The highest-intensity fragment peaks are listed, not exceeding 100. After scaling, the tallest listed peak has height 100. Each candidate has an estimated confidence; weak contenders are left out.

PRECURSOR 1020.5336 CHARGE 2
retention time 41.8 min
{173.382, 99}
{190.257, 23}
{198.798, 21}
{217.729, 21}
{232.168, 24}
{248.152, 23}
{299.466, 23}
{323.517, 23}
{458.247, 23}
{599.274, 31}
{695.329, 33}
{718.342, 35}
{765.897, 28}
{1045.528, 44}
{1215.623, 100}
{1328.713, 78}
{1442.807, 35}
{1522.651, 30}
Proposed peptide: IGEAGGNILGIDLVEVEGER (fairly confident, 90%)
Molecular formula: C87H146N24O32; Calculated monoisotopic mass: 2039.0535 Da; Mass error: -0.4 ppm; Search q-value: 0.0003; From protein: NAD-dependent malic enzyme (FEAC_09470, A0A0D8FVD9); Position in protein: 30-49; Protein's organism: Ferrimicrobium acidiphilum; Measured neutral mass: 2039.053 Da; Specificity: one end was not made by the enzyme
Matched peaks: 718.342 = y6 | 1045.528 = y9 +DLV | 1215.623 = y11 +GI | 1328.713 = y12 +L | 599.274 = b7 | 695.329 = b8-NH3

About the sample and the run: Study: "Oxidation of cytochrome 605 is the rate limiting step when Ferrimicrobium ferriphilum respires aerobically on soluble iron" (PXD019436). Sample organism: Ferrimicrobium acidiphilum DSM 19497. Experimental condition: strain: DSM 19497; material: cells. Enzyme: trypsin. Tandem mass spectra were obtained on Orbitrap Fusion by means of HCD fragmentation.